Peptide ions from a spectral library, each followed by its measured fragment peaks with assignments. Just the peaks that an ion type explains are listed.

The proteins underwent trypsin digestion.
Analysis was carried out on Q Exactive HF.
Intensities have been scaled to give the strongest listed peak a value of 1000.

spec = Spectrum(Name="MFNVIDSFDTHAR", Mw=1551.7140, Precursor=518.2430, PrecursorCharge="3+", peaks={110.071: (186, "Imm-H"), 120.081: (1000, "Imm-F"), 175.119: (280, "y1"), 246.155: (79, "y2"), 251.121: (686, "a2"), 279.117: (54, "b2"), 393.157: (101, "b3"), 417.200: (86, "y7++"), 474.709: (85, "y8++"), 484.261: (286, "y4"), 599.289: (236, "y5"), 746.351: (91, "y6"), 833.387: (332, "y7"), 948.410: (503, "y8"), 1061.497: (270, "y9")})
Conf.: near certain, 99%